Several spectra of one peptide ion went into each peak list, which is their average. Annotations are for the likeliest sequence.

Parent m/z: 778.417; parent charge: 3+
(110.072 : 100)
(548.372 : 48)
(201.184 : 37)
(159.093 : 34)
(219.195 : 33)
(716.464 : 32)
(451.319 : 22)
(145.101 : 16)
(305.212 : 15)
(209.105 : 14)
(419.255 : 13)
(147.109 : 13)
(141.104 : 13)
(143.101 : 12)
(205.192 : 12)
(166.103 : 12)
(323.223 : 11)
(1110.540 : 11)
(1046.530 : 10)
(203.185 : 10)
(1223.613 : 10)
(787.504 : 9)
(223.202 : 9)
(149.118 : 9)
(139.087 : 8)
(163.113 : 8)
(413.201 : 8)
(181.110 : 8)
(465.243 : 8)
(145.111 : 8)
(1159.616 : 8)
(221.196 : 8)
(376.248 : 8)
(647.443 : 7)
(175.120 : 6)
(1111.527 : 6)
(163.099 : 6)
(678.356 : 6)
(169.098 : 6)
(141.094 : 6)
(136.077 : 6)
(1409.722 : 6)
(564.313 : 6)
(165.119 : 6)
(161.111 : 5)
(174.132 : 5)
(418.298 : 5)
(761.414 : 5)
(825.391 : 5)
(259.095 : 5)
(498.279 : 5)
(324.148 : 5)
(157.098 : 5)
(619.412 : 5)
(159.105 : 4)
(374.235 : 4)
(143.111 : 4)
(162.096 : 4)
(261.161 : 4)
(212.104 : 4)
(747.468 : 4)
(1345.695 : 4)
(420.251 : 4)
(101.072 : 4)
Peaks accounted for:
451.319: y1 +K(+304.21)
548.372: y2 +P
619.412: y3 +A
716.464: y4 +P
787.504: y5 +A
465.243: b1 +(+304.21)-C(+57.02)
564.313: b2 +V
678.356: b3 +N
825.391: b4 +M(+15.99)
1110.540: b7 +VAD
1223.613: b8 +L
1046.530: b7-CH4SO
1159.616: b8-CH4SO
1345.695: b9-CH4SO
141.104: AP-CO internal
169.098: AP internal
181.110: HA-CO internal
209.105: HA internal
324.148: WH internal
110.072: Imm-H
159.093: Imm-W
305.212: tag ion
1111.527: b7 isotope
Call: (+304.21)-C(+57.02)VNM(+15.99)VADLWHAPAPK(+304.21) (confidence 99%)
Modified residues: an iTRAQ 8-plex tag on the N-terminus, carbamidomethylation on C1, oxidation on M4 and an iTRAQ 8-plex tag on K15
Chemical formula: C90[13C]14H165N27[15N]2O27S2
Intensity explained: 52%

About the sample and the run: The origin of the sample is Escherichia coli. For these spectra the fragmentation method was HCD.